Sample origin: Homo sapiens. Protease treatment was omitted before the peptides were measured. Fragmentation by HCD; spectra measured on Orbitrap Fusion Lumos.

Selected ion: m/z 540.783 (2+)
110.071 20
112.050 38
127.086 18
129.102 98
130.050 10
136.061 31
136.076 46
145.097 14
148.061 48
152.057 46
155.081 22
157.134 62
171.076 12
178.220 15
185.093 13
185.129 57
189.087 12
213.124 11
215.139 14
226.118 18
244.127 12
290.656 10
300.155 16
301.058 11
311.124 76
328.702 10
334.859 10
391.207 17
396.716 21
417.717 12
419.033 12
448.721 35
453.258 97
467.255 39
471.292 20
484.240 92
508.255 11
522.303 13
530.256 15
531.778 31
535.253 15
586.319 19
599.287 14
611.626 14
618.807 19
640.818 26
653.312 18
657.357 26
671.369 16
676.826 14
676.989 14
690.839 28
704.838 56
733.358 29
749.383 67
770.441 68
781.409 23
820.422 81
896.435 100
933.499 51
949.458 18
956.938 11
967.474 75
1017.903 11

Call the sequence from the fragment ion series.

Precursor: m/z 540.783; charge: 2+; neutral mass: 1079.551 Da.

Stepping through the y ions from the C-terminus, beginning from water plus a proton (19.018):
y1 148.061: +129.043 = E
y2 311.124: +163.063 = Y
y(n) 653.312: +342.188 = perhaps R + W (order unknown)
y(n) 781.409: +128.097 = K
y(n) 896.435: +115.026 = D
y(n) 967.474: +71.039 = A
Gap from the last y ion to MH+: 113.08 = L/I

Here is the b series, read from the N-terminus and starting from a proton (1.007):
b2 185.129: +184.122 = perhaps A + L/I (order unknown)
b3 300.155: +115.026 = D
b(n) 671.369: +371.214 = a stretch of undetermined residues
b(n) 770.441: +99.072 = V
b(n) 933.499: +163.058 = Y
Step from the final b ion to the whole peptide (MH+ - H2O): 129.05 = E

b 671.369 plus y 653.312 differs from the neutral mass plus two protons by 243.12 = perhaps D + K, or G + W, or R + S (order unknown)

These singly charged ions give only part of the sequence: LADK{243.12}VYE. Read L as L or I.

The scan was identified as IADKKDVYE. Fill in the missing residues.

243.12 Da is KD, whose residues add up to 243.122.
Whole peptide: calculated 1079.550 Da, measured 1079.551.

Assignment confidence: 99%
Fragment matches: y1-H2O = 130.050, Imm-Y = 136.076, y1 = 148.061, a2 = 157.134, b2 = 185.129, internal DK = 244.127, b3 = 300.155, y2 = 311.124, y6^2+ = 391.207, y7^2+ = 448.721, b8^2+ = 467.255, internal KKDV = 471.292, y8^2+ = 484.240, prec-H2O^2+ = 531.778, y5 = 653.312, b6 = 671.369, b7 = 770.441, y6 = 781.409, y7 = 896.435, b8 = 933.499, y8-H2O = 949.458, y8 = 967.474